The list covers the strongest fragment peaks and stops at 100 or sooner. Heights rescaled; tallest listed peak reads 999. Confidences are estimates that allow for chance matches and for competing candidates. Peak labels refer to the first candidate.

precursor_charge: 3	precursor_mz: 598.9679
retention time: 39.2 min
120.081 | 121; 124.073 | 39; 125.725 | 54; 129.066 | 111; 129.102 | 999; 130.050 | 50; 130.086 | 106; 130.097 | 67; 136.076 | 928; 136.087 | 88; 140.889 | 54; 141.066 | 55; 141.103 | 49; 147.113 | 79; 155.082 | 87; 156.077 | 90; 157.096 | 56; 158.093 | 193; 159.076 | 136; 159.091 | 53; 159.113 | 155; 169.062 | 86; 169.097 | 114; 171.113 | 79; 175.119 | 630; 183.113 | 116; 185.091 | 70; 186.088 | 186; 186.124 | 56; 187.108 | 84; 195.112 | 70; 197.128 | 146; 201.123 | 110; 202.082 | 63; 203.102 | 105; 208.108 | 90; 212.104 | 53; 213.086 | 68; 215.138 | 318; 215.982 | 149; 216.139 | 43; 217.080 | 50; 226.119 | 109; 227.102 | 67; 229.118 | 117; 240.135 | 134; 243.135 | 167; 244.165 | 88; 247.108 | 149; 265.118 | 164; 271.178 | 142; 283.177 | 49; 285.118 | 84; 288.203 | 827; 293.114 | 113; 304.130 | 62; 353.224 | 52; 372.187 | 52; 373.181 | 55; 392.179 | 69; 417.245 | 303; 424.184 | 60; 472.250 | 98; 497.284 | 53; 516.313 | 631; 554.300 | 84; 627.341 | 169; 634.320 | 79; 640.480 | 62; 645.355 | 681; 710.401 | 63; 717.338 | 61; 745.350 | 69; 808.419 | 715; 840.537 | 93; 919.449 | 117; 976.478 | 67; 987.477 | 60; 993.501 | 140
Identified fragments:
175.119,y1 +R
288.203,y2 +I
417.245,y3 +E
516.313,y4 +V
645.355,y5 +E
808.419,y6 +Y
993.501,y8 +GQ
243.135,b2 +IE
987.477,b9
158.093,y1-NH3
271.178,y2-NH3
627.341,y5-H2O
919.449,y7-NH3
976.478,y8-NH3
745.350,b13-H2O++
215.138,a2
141.066,int TG-H2O
159.076,int TG
186.088,int GQ
201.123,int EV-CO
202.082,int NS
217.080,int SE
229.118,int EV
265.118,int YE-CO
293.114,int YE
372.187,int EKN
392.179,int YEV
136.076,imm. Y
Likeliest peptide: IEKNSETGQYEVEIR (99%)
Modified residues: none
Elemental formula: C76H123N21O29
Calculated mass: 1793.8796 Da
Explained intensity: 59%
Bonds covered: 8 of 14
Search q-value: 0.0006
Cleavage: one end was not made by the enzyme
Order not fixed by the main ion series: I1-E2, K3-T7, G8-Q9

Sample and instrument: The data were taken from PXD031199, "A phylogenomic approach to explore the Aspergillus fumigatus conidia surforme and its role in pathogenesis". Experimental condition: material: conidial surface peptides (trypsin shaving); medium: potato dextrose agar. Proteins were digested with trypsin. The experiment used Q Exactive HF as its mass spectrometer.